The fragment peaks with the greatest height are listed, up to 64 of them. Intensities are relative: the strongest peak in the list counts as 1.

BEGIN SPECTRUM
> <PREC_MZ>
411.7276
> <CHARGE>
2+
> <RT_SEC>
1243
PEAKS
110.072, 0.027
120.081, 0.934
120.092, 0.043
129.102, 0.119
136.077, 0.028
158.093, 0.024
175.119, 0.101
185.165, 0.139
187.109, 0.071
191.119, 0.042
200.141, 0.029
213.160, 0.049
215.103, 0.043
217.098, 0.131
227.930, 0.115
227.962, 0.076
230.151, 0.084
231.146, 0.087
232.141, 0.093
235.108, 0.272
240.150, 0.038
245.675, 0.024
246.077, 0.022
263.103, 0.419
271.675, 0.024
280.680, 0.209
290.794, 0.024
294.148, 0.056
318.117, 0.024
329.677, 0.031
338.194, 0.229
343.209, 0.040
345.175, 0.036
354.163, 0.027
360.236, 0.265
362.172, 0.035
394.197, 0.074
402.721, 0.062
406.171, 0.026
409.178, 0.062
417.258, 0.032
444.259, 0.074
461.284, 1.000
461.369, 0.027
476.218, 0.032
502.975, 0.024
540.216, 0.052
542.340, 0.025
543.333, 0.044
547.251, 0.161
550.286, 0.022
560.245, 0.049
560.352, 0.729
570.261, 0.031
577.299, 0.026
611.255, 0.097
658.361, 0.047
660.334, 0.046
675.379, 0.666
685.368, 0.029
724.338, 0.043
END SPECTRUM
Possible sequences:
* FDVTKGR, 0.99
Monoisotopic mass: 821.4396 Da | Mass error: +1.3 ppm | Bonds covered: 6 of 6 | Peptide ends: one end was not made by the enzyme
Peak labels: imm F (120.081) | y(1)-NH3 (158.093) | y(1) (175.119) | int(DV-CO) (187.109) | int(DV) (215.103) | int(TK) (230.151) | y(4)^2 (231.146) | y(2) (232.141) | a(2) (235.108) | b(2) (263.103) | y(5)-H2O^2 (271.675) | y(5)^2 (280.680) | y(6)-NH3^2 (329.677) | y(6)^2 (338.194) | y(3)-NH3 (343.209) | y(3) (360.236) | b(3) (362.172) | precursor-H2O^2 (402.721) | y(4)-NH3 (444.259) | y(4) (461.284) | y(5)-H2O (542.340) | y(5) (560.352) | y(6) (675.379)

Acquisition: The study's record names Mus musculus and Heterocephalus glaber. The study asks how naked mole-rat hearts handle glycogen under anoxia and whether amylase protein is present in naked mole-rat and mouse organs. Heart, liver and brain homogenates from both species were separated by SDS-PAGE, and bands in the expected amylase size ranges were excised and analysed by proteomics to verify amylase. Conditions of this sample: extract: in-gel tryptic digest. Digestion protease: trypsin. The measurements used Orbitrap Exploris 480 as the mass spectrometer and HCD for fragmentation.